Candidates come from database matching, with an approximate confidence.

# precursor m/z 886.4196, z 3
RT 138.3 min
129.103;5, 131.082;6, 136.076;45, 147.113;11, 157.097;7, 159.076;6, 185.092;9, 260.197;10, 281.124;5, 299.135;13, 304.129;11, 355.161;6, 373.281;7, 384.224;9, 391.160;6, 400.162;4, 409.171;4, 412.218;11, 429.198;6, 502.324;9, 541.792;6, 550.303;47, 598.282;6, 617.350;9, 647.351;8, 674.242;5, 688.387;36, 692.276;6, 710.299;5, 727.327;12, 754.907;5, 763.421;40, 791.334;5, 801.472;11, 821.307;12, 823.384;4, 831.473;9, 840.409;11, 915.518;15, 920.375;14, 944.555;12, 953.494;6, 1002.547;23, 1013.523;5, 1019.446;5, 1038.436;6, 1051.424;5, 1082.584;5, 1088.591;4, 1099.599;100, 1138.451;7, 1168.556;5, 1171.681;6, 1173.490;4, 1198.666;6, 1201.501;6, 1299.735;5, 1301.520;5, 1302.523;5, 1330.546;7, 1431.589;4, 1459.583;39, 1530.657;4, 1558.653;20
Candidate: GTYSMVFDHYEEVPSNIADEIIK
Match confidence: confident
Calculated mass: 2656.2367 Da | Share of listed intensity explained: 72% | Source protein: Elongation factor G (fusA, B9L7K0) | Measured neutral mass: 2656.237 Da
Explained peaks: {"y1": 147.113, "y2": 260.197, "y3": 373.281, "y4": 502.324, "y5": 617.350, "y6": 688.387, "y7": 801.472, "y8": 915.518, "y9": 1002.547, "y10": 1099.599, "y10^2": 550.303, "y11": 1198.666, "y20^2": 1168.556, "b2": 159.076, "b4": 409.171, "b9": 1038.436, "b10": 1201.501, "b11": 1330.546, "b12": 1459.583, "b13": 1558.653, "y1-H2O": 129.103, "y10-NH3^2": 541.792, "b3-H2O": 304.129, "b4-H2O": 391.160, "b16-NH3^2": 920.375, "a2": 131.082, "a12": 1431.589, "a13": 1530.657, "int. PS-CO": 157.097, "int. PS": 185.092, "int. PSN-H2O": 281.124, "int. PSN": 299.135, "int. FDH": 400.162, "int. PSNI": 412.218, "int. IADE": 429.198, "int. PSNIAD": 598.282, "Imm-Y": 136.076}

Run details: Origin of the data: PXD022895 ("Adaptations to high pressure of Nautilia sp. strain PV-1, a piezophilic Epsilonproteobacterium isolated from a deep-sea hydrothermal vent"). Species: Nautilia sp. PV-1. Sample conditions: strain: PV-1; material: cells; genome: NZ_CP026530. The protease used was trypsin. Data were collected on Q Exactive HF.